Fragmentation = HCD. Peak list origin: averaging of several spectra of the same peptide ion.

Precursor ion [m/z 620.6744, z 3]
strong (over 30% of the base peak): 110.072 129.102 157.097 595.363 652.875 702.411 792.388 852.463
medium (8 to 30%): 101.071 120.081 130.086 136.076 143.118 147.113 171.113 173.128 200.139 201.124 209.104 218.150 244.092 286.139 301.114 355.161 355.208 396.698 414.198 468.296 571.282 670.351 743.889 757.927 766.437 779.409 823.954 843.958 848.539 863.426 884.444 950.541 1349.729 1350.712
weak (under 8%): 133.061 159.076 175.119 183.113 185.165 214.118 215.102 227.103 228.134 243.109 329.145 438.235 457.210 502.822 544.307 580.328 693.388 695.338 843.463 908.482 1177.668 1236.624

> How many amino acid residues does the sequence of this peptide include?
Residue count: 17.

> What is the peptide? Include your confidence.
* (+43.01)-LGDQVDGQRPLAVIHAK - high, 99%

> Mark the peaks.
ion	m/z
a(1)	129.102
y(16)++	852.463
y(12)++	652.875
imm(H)	110.072
y(11)++	595.363
y(13)++	702.411
b(1)	157.097
y(14)++	766.437
y(3)	355.208
y(2)	218.150
y(1)	147.113
y(15)++	823.954
y(14)-NH3++	757.927
internal-AV	171.113
y(2)-NH3	201.124
imm(Q)	101.071
internal-DQ	244.092
internal-GDQ	301.114
y(1)-NH3	130.086
internal-HA	209.104
y(2)-H2O	200.139
y(16)-NH3++	843.958
internal-AV-CO	143.118
y(8)	848.539
y(4)	468.296
b(2)	214.118
internal-VD	215.102
b(3)	329.145
internal-QV	228.134
y(9)++	502.822
internal-DGQR	457.210
y(16)-H2O++	843.463

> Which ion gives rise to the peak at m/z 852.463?
The annotation at m/z 852.463 is y(16)++, which stands for the last 16 residues (GDQVDGQRPLAVIHAK), charge 2+.

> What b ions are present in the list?
b1, b2 and b3.

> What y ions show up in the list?
y1, y2, y3, y4, y8, y9, y11, y12, y13, y14, y15 and y16.

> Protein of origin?
Thymidine phosphorylase (deoA, P07650), residues 389 to 405.